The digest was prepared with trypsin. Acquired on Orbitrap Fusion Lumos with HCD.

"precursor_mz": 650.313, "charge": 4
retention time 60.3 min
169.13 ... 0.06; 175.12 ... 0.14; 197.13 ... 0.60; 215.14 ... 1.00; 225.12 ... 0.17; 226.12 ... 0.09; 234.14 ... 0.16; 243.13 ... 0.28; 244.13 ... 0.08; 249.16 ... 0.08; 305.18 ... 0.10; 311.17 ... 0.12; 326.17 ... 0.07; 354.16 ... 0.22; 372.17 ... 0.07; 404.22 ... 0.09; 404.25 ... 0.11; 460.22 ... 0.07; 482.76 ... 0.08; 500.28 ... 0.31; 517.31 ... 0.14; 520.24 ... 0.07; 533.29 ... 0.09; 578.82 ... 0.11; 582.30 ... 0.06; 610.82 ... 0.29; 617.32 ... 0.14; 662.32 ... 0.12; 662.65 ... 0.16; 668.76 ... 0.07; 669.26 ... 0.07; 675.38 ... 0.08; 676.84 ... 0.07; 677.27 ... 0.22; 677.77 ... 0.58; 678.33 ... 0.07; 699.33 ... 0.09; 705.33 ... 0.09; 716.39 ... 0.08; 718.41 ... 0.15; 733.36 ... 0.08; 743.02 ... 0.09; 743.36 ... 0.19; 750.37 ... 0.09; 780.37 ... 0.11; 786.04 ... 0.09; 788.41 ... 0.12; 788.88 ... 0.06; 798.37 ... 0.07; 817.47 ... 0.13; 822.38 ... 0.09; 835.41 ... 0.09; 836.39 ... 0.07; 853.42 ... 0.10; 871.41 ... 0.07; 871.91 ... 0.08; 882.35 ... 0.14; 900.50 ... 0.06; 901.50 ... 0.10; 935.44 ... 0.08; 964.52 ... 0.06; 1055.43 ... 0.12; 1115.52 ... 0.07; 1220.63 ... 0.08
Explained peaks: [(215.14, "a(2)"), (610.82, "y(11)^2+"), (243.13, "b(2)"), (354.16, "b(3)-H2O"), (743.36, "y(19)^3+ M+1"), (225.12, "b(2)-H2O"), (662.65, "y(17)^3+ M+1"), (234.14, "y(2)"), (718.41, "y(6)"), (817.47, "y(7)"), (662.32, "y(17)^3+"), (578.82, "y(11)-CH4SO^2+"), (404.25, "y(4)"), (305.18, "y(3)"), (743.02, "y(19)^3+"), (705.33, "y(18)^3+"), (786.04, "y(20)^3+"), (533.29, "y(5)"), (871.91, "y(15)^2+ M+1"), (244.13, "internal DK"), (733.36, "y(13)^2+"), (1220.63, "y(11)"), (482.76, "y(8)^2+"), (1115.52, "b(9)-H2O"), (372.17, "b(3)"), (871.41, "y(15)^2+"), (520.24, "internal EDKF"), (788.88, "y(14)-H2O^2+"), (582.30, "y(10)^2+"), (964.52, "y(8)")]
Possible sequences: {"EIELEDKFENMGAQM(+15.99)VK(+57.02)EVASK": 0.90}
Modified residues: oxidation on M15 and carbamidomethylation on K17
Formula: C110H180N28O40S2
Explained intensity: 50%
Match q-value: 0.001
Measured neutral mass: 2597.223 Da
Order not fixed by the main ion series: E1-I2, D6-K7, F8-E9, N10-M11, A13-Q14, S21-K22